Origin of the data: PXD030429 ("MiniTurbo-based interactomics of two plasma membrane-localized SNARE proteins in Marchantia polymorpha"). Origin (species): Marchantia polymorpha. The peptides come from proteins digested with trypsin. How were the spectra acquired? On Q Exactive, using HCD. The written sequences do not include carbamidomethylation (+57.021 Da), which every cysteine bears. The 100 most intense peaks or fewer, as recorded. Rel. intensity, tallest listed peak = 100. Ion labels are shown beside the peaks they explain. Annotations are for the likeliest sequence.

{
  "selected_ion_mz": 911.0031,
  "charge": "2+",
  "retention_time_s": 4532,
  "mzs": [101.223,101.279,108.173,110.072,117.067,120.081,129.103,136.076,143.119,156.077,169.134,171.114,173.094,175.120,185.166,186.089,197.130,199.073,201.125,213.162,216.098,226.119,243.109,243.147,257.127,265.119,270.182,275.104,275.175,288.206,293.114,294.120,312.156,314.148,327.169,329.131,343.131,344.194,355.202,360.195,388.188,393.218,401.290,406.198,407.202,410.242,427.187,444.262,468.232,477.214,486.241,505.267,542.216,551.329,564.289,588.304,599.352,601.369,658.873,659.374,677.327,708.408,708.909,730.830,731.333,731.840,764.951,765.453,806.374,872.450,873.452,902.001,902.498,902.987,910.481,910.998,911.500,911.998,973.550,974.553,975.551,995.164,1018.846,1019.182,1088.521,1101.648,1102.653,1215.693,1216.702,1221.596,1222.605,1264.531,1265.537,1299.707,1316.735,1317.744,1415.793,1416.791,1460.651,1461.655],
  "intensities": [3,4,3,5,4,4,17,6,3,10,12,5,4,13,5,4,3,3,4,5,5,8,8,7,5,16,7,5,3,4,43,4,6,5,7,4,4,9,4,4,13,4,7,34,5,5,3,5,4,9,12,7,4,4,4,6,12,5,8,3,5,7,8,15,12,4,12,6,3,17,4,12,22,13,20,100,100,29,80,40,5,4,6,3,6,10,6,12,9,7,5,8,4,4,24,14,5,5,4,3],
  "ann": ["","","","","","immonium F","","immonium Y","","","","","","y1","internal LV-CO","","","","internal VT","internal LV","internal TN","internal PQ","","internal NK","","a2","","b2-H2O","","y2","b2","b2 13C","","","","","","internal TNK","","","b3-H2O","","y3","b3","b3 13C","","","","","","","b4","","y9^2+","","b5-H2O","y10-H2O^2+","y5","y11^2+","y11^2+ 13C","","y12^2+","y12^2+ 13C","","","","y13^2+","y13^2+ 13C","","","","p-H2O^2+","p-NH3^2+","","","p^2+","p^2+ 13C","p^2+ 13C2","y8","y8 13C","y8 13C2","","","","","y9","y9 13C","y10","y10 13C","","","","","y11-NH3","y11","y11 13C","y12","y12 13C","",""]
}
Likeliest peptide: EYLVTNKPQFAEIIR, 0.99
Formula: C84H133N21O24; Theoretical neutral mass: 1819.9832 Da; Mass error: +4.6 ppm; Matched intensity: 69%; Backbone bonds with an ion: 10 of 14; Observed mass: 1819.992 Da